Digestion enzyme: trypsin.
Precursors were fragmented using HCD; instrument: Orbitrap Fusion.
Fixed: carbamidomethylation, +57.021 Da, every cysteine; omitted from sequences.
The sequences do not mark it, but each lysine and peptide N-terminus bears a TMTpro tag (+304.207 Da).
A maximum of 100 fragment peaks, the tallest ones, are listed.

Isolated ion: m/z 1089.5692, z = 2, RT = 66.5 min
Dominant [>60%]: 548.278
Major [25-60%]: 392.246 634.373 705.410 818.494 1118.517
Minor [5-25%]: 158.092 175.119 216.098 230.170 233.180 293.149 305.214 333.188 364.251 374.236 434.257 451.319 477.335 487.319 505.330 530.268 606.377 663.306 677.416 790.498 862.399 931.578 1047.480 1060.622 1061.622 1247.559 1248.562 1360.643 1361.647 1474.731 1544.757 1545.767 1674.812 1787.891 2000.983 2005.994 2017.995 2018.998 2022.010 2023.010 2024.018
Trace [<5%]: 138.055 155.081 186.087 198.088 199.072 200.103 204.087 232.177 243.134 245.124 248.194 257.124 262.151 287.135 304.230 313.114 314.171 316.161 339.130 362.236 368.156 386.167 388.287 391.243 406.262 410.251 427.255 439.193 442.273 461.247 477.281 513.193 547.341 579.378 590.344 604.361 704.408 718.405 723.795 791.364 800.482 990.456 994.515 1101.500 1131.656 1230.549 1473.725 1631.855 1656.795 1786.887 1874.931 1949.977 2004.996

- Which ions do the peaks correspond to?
  m/z 175.119: y1 +R
m/z 262.151: y2 +S
m/z 333.188: y3 +A
m/z 461.247: y4 +Q
m/z 548.278: y5 +S
m/z 663.306: y6 +D
m/z 791.364: y7 +Q
m/z 862.399: y8 +A
m/z 990.456: y9 +Q
m/z 1047.480: y10 +G
m/z 1118.517: y11 +A
m/z 1247.559: y12 +E
m/z 1360.643: y13 +L
m/z 1473.725: y14 +L
m/z 1544.757: y15 +A
m/z 1786.887: y17 +IE
m/z 392.246: b1 +S
m/z 505.330: b2 +I
m/z 634.373: b3 +E
m/z 705.410: b4 +A
m/z 818.494: b5 +L
m/z 931.578: b6 +L
m/z 1060.622: b7 +E
m/z 1131.656: b8 +A
m/z 158.092: y1-NH3
m/z 245.124: y2-NH3
m/z 316.161: y3-NH3
m/z 530.268: y5-H2O
m/z 1101.500: y11-NH3
m/z 1656.795: y16-NH3
m/z 487.319: b2-H2O
m/z 800.482: b5-H2O
m/z 364.251: a1
m/z 477.335: a2
m/z 606.377: a3
m/z 677.416: a4
m/z 790.498: a5
m/z 186.087: internal GQ
m/z 198.088: internal SQ-H2O
m/z 200.103: internal QA
m/z 216.098: internal SQ
m/z 243.134: internal IE
m/z 257.124: internal AGQ
m/z 287.135: internal SQA
m/z 314.171: internal IEA
m/z 386.167: internal EAGQ
m/z 427.255: internal IEAL
m/z 305.214: whole tag
m/z 1061.622: b7 isotope
m/z 1248.562: y12 isotope

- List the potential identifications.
  SIEALLEAGQAQDSQASR [99%]

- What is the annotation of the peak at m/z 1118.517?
  The peak at m/z 1118.517 belongs to y11, i.e. the last 11 residues (AGQAQDSQASR), charge 1+.

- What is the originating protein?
  Ribosome-binding protein 1 (Rrbp1, F1M853), residues 1009 to 1026.

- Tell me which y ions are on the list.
  y1, y2, y3, y4, y5, y6, y7, y8, y9, y10, y11, y12, y13, y14, y15 and y17.

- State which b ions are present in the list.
  b1, b2, b3, b4, b5, b6, b7 and b8.